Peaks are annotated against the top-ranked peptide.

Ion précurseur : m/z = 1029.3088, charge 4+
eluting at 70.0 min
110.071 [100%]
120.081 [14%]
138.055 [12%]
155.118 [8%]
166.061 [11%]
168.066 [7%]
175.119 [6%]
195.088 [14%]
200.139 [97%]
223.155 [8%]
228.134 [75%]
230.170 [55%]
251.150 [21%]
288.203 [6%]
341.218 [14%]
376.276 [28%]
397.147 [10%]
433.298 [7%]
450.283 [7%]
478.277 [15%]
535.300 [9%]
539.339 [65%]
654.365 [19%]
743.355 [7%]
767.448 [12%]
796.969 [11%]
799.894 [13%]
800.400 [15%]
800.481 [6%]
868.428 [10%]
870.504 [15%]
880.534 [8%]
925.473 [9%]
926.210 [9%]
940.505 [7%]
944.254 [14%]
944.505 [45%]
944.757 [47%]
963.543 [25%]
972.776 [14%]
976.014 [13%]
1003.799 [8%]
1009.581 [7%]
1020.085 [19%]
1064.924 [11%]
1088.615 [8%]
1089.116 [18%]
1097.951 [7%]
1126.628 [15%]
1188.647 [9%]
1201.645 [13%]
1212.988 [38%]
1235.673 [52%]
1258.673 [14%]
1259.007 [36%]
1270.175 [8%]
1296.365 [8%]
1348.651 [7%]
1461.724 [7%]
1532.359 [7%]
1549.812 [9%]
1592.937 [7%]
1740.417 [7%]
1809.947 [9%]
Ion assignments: 376.276 y1+ +K[TMT6plex]; 539.339 y2+ +Y; 654.365 y3+ +D; 767.448 y4+ +I; 880.534 y5+ +L; 1009.581 y6+ +E; 1235.673 y8+ +PE; 1592.937 y9+ +K[TMT6plex]; 796.969 y9++; 870.504 y10++ +F; 963.543 y11++ +W; 1020.085 y12++ +L; 1088.615 y13++ +H; 1126.628 y22+++; 1212.988 y25+++ +GSD; 1258.673 y26+++ +H; 944.254 y26++++; 1296.365 y27+++ +I; 228.134 b2+ +NI; 341.218 b3+ +I; 478.277 b4+ +H; 535.300 b5+ +G; 200.139 a2+; 450.283 a4+; 195.088 internal-HG; 223.155 internal-IH-CO; 251.150 internal-IH; 397.147 internal-HGSD; 110.071 immonium H; 120.081 immonium F; 230.170 cleaved tag; 944.505 y26++++ M+1; 944.757 y26++++ M+2; 1089.116 y13++ M+1; 1259.007 y26+++ M+1
Assignment: NIIHGSDSVESAEK[TMT6plex]EIHLWFK[TMT6plex]PEELIDYK[TMT6plex]
Confidence in the match: high
Alternative assignments: none close
Modifications: a TMT 6/10/11-plex tag on K14, a TMT 6/10/11-plex tag on K21 and a TMT 6/10/11-plex tag on K29
Monoisotopic mass: 4113.2031 Da
Mass error: +0.7 ppm
Bonds covered: 17 of 28
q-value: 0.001
Measured neutral mass: 4113.206 Da
Order taken from the database: N1-I2, S6-D7, S8-I16, P22-E23

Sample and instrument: Organism(s): Mus musculus. Conditions of this sample: strain: C57BL/6N; sex: male and female mixed in TMT set. enzyme=trypsin. Precursors were fragmented using HCD; instrument: Orbitrap Exploris 240.